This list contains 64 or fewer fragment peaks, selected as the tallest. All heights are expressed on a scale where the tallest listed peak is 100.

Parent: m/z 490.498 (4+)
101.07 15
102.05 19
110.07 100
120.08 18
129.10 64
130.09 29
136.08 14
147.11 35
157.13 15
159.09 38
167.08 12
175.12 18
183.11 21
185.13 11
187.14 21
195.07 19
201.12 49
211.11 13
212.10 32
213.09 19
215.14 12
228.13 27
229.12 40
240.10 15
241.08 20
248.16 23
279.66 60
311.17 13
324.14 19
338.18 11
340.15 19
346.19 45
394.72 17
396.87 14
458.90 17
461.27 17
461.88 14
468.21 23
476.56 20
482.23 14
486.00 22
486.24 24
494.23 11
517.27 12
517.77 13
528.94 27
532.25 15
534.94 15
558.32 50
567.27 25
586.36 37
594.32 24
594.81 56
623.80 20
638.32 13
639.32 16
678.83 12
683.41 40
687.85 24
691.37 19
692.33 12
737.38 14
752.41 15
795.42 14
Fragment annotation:
ion	m/z
Imm-H	110.07
y(1)-H2O	129.10
y(5)²⁺	279.66
y(10)²⁺	594.81
y(5)	558.32
int(VT)	201.12
int(EV)	229.12
Imm-W	159.09
y(1)	147.11
int(PN)	212.10
y(1)-NH3	130.09
b(5)-H2O	567.27
precursor-NH3⁴⁺	486.24
y(11)²⁺	687.85
y(2)	248.16
b(4)-H2O	468.21
precursor-H2O⁴⁺	486.00
int(VT-H2O)	183.11
b(10)-H2O²⁺	623.80
b(2)-NH3	241.08
Imm-E	102.05
b(3)-NH3	340.15
int(WH)	324.14
y(4)	461.27
y(11)³⁺	458.90
y(13)³⁺	534.94
a(1)	101.07
b(2)-H2O	240.10
y(12)²⁺	737.38
y(10)³⁺	396.87
int(PNV)	311.17
y(9)-NH3²⁺	517.77
int(EV-H2O)	211.11
y(9)-H2O²⁺	517.27
b(11)-H2O²⁺	692.33
int(HQLD)	494.23
Ranked matches: {"QEVEVWHQLDHPNVTK": "almost certain, 99%"}
Modifications: none
Calculated mass: 1957.9646 Da
Bonds covered: 8 of 15
Source protein: non-specific serine/threonine protein kinase (AXG93_3444s1000, A0A176VZE2)
Residues: 342-357
Taxon: Marchantia polymorpha
Order taken from the database: Q1-V3, H7-H11, N13-V14

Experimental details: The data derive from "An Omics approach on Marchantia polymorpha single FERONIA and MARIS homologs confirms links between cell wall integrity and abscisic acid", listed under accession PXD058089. Material from Marchantia polymorpha was analysed. Sample conditions: run type: fraction series; material: thallus with rhizoids; pooled conditions: Tak-1, Tak-2, Mpfer-1, Mpmri-1; extract: strong cation exchange fractionation; fraction: SCX fraction 8. The sample was digested using trypsin. Instrument: Q Exactive Plus, HCD.